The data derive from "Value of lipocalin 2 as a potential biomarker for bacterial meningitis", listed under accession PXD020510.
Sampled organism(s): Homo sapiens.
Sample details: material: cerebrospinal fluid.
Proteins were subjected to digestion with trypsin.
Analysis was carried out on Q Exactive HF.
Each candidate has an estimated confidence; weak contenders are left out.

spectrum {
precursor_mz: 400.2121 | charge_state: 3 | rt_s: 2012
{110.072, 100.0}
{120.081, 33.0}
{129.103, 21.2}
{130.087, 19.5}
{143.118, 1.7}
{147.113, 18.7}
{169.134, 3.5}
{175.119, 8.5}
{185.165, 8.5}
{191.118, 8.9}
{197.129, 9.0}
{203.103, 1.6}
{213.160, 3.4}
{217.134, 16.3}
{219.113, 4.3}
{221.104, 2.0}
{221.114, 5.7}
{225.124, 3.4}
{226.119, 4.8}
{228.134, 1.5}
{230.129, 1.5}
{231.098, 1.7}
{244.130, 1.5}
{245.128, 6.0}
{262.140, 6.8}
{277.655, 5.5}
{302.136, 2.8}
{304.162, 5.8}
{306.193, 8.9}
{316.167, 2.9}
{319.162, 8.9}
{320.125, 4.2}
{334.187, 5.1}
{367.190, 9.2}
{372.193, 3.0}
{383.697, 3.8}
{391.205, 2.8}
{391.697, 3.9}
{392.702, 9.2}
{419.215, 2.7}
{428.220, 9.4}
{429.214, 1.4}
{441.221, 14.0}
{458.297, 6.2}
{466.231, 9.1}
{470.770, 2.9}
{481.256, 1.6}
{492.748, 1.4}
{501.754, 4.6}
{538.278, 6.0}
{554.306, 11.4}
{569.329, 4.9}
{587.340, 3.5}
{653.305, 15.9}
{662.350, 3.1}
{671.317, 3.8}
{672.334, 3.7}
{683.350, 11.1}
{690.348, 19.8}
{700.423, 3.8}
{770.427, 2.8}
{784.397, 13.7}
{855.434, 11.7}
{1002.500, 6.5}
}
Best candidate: VPFATELHER
Certainty: secure, 99%
Error: +0.2 ppm | Share of listed intensity explained: 60% | From protein: Apolipoprotein A-IV (APOA4, P06727) | Precursor neutral mass: 1197.614 Da
Marked peaks: 110.072 -> imm H, 120.081 -> imm F, 169.134 -> a2, 175.119 -> y1, 191.118 -> internal FA-CO, 197.129 -> b2, 203.103 -> internal TE-CO, 217.134 -> internal PF-CO, 219.113 -> internal FA, 221.114 -> y3++, 231.098 -> internal TE, 245.128 -> internal PF, 277.655 -> y4++, 302.136 -> internal ATE, 304.162 -> y2, 316.167 -> internal PFA, 367.190 -> y9+++, 383.697 -> y6-H2O++, 392.702 -> y6++, 419.215 -> y7-H2O++, 428.220 -> y7++, 441.221 -> y3, 492.748 -> y8-H2O++, 501.754 -> y8++, 554.306 -> y4, 683.350 -> y5, 784.397 -> y6, 855.434 -> y7, 1002.500 -> y8